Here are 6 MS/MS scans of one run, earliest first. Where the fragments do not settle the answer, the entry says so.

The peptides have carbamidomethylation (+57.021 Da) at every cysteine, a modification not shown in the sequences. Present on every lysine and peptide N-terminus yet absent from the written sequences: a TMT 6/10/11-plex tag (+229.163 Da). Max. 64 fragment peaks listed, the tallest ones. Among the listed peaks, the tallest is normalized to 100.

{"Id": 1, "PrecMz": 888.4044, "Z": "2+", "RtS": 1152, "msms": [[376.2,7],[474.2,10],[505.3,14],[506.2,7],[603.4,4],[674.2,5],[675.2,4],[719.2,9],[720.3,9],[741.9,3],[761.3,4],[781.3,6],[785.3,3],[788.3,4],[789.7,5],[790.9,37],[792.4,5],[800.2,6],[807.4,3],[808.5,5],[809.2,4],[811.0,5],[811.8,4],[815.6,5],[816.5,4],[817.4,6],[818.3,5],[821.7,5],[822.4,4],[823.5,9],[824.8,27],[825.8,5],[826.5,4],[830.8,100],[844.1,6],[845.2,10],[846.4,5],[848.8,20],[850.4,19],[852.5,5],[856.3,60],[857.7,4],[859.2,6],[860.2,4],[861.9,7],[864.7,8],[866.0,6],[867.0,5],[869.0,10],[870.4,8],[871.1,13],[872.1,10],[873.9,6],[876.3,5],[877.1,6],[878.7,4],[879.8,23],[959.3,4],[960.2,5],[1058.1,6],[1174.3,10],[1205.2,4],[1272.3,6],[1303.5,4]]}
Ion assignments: y1 +K at 376.2; y2 +E at 505.3; y4 +VD at 719.2; b2 +ED at 474.2; b4 +EA at 674.2; b5 +S at 761.3; y5-NH3 at 817.4; b7-H3PO4 at 959.3
Likeliest peptide: EDEAST(+79.97)DVDEK, probability 0.70; or EDEAS(+79.97)TDVDEK, probability 0.20
From protein: Monocarboxylate transporter 1 (Slc16a1, P53986); Protein's organism: Mus musculus; Neutral mass: 1774.794 Da

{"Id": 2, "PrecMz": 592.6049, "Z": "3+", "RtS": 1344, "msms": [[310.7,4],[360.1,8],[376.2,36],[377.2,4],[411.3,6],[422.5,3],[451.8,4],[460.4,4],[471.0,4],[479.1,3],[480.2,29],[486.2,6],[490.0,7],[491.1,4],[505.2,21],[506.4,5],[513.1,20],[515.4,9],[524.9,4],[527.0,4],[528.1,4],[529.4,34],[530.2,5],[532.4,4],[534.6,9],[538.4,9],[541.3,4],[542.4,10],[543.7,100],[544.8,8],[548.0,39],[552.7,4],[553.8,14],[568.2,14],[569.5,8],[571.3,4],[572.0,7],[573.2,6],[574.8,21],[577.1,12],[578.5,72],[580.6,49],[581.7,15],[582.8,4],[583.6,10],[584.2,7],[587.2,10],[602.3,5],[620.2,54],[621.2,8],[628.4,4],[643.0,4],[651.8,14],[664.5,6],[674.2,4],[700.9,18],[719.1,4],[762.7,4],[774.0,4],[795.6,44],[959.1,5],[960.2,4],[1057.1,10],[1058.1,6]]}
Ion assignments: y1 +K at 376.2; y2 +E at 505.2; y3 +D at 620.2; y4++ +V at 360.1; b4 at 674.2; b7 +S(+79.97)TD at 1057.1; b7++ at 529.4; b8++ +V at 578.5; y3-H2O at 602.3; y8-H3PO4++ at 538.4; b7-H3PO4++ at 480.2; y8++ or b9-H3PO4++ at 587.2; y9++ or b10-H3PO4++ at 651.8; y1 isotope at 377.2; y2 isotope at 506.4; y3 isotope at 621.2; b7 isotope at 1058.1
Likeliest peptide: EDEAS(+79.97)TDVDEK, probability 0.90; or EDEAST(+79.97)DVDEK, probability 0.10
PTMs: phosphorylation on S5; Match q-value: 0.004; From protein: Monocarboxylate transporter 1 (Slc16a1, P53986); Protein's organism: Mus musculus; Neutral mass: 1774.793 Da; Order taken from the database: E1-A4, S5-D7

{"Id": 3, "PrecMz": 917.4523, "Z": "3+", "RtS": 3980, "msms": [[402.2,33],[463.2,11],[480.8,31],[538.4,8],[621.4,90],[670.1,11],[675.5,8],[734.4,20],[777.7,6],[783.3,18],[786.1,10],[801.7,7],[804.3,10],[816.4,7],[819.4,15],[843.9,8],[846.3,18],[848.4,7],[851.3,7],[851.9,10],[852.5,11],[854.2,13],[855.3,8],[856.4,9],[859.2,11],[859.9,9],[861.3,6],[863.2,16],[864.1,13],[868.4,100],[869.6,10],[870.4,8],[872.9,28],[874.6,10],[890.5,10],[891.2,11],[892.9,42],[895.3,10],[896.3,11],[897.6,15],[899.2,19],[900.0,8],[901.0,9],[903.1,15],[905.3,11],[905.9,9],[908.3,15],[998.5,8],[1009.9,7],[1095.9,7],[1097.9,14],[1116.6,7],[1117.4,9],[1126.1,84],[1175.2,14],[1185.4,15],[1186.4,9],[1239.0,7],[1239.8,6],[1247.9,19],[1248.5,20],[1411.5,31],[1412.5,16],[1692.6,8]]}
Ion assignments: y2 +SK at 463.2; y5 +ELV at 804.3; y6++ +R at 480.8; y11++ at 783.3; y20++ at 1097.9; y22++ +GP at 1175.2; b2 +GD at 402.2; b13 at 1185.4; b15 +PE at 1411.5; b18++ +PS(+79.97)D at 896.3; y11-H3PO4++ at 734.4; y13-H2O++ at 874.6; y14-H3PO4++ at 863.2; y22-H3PO4++ at 1126.1; b18-H3PO4 at 1692.6; b22-H3PO4++ at 1095.9; y9-H3PO4++ or y15-H2O+++ at 621.4; b6 or y9++ at 670.1; b13 isotope at 1186.4; b15 isotope at 1412.5
Likeliest peptide: GDGPGGGGSGGLSPEPS(+79.97)DRELVSK, probability 0.95
PTMs: phosphorylation on S17; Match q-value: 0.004; From protein: Starch-binding domain-containing protein 1 (Stbd1, Q8C7E7); Protein's organism: Mus musculus; Neutral mass: 2749.335 Da; Cleavage: one end was not made by the enzyme; Order taken from the database: G1-D2, G3-P4, G5-S13, P14-E15, P16-D18, E20-V22, S23-K24

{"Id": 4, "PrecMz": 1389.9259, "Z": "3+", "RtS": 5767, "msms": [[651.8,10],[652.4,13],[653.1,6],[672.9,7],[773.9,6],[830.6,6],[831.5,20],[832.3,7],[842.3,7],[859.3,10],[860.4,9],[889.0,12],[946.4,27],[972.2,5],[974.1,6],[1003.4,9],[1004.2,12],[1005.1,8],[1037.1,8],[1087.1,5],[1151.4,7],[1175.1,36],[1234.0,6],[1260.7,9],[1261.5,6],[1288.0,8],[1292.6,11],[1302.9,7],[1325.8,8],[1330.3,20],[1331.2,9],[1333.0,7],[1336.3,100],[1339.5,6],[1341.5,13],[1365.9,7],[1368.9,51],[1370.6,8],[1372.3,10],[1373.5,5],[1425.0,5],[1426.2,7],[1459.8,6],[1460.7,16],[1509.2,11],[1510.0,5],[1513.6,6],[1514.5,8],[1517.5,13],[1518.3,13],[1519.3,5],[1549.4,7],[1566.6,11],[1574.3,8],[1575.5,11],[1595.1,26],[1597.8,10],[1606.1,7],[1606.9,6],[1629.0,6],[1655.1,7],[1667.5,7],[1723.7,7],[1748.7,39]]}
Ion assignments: y5 at 859.3; y9++ at 651.8; y11++ +ED at 773.9; y12++ +N(+0.98) at 831.5; y13++ +D at 889.0; y14++ +D at 946.4; y15++ +D at 1004.2; y20++ at 1260.7; y24-H2O++ at 1459.8
Likeliest peptide: M(+15.99)ES(+79.97)EAGADDSAEEGDLLDDDDN(+0.98)EDRGDDQLELK via the M+1 peak, probability 0.45; or M(+15.99)ESEAGADDS(+79.97)AEEGDLLDDDDNEDRGDDQLELK via the M+2 peak, probability 0.20; or M(+15.99)ES(+79.97)EAGADDSAEEGDLLDDDDNEDRGDDQLELK via the M+2 peak, probability 0.10; or M(+15.99)ES(+79.97)EAGADDSAEEGDLLDDDDNEDRGDDQ(+0.98)LELK via the M+1 peak, probability 0.10
From protein: Heterogeneous nuclear ribonucleoproteins C1/C2 (Hnrnpc, Q9Z204); Protein's organism: Mus musculus; Neutral mass: 4166.756 Da (M+1 peak)

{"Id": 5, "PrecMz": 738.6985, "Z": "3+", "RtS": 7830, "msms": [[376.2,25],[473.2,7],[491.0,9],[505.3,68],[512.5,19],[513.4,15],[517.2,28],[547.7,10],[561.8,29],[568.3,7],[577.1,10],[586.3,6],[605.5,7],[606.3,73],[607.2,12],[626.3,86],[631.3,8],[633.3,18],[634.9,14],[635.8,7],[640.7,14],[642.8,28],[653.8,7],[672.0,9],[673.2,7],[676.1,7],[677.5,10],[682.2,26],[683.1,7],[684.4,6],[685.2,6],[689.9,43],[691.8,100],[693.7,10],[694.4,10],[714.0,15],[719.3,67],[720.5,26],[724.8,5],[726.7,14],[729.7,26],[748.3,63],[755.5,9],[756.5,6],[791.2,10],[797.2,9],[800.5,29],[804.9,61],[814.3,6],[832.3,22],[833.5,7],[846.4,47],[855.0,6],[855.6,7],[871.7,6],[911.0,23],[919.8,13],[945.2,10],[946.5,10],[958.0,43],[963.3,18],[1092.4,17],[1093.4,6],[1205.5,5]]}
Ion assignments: y1 +K at 376.2; y3 +TE at 606.3; y4 +L at 719.3; y5 +I at 832.3; y6 +M at 963.3; y7 +E at 1092.4; y8 +I at 1205.5; y9++ +H at 672.0; y11++ +PC at 800.5; b7++ at 561.8; b8++ +E at 626.3; b9++ +M at 691.8; b10++ +I at 748.3; b11++ +L at 804.9; b13++ +TE at 919.8; y5-H2O at 814.3; b3-H3PO4 at 517.2; b8-H3PO4++ at 577.1; b9-H3PO4++ at 642.8; b12-H2O++ at 846.4; b6++ or y2 at 505.3; y3 isotope at 607.2; y4 isotope at 720.5; y5 isotope at 833.5; y7 isotope at 1093.4
Likeliest peptide: MSS(+79.97)PCHIEMILTEK, probability 0.75; or MS(+79.97)SPCHIEMILTEK, probability 0.20
Neutral mass: 2213.074 Da

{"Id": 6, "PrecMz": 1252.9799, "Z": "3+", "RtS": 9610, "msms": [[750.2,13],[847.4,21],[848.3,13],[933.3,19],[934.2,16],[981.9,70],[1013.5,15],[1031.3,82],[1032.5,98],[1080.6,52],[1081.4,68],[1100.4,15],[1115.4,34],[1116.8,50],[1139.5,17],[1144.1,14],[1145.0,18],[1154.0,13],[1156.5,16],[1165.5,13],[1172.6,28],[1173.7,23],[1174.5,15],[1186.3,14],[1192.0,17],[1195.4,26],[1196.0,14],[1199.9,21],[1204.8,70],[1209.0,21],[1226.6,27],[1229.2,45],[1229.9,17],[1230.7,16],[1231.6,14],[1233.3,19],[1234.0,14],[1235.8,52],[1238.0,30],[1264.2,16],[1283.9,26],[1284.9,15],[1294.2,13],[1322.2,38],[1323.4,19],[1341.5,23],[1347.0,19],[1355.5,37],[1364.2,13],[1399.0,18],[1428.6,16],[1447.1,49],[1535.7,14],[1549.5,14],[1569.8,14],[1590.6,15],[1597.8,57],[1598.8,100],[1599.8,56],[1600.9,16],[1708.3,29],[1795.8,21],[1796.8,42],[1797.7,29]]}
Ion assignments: y6 at 750.2; y7 +P at 847.4; y9 +PS at 1031.3; y19++ at 981.9; y21++ +PT at 1080.6; y23++ +GL at 1165.5; y24++ +S at 1209.0; b8 at 1115.4; b9 +G at 1172.6; b14 at 1597.8; b16 +PT at 1795.8; y23-H3PO4++ at 1116.8; y9-H3PO4 or y18++ at 933.3; y7 isotope at 848.3; b9 isotope at 1173.7
Likeliest peptide: QFIAAQNLGPASGLPTPTSSPSSSSLPSPLS(+79.97)PTPR, probability 0.55; or QFIAAQNLGPASGLPTPTSSPSSSSLPSPLSPT(+79.97)PR, probability 0.20; or QFIAAQNLGPASGLPTPTSSPSSSSLPS(+79.97)PLSPTPR, probability 0.10
From protein: Palladin (Palld, Q9ET54); Protein's organism: Mus musculus; Neutral mass: 3755.918 Da

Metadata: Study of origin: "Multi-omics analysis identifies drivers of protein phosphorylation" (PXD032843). Species: Mus musculus. The proteins had been digested by trypsin. Note that fragmentation was by CID. Fragment masses are of low resolution, good to about 0.5 m/z.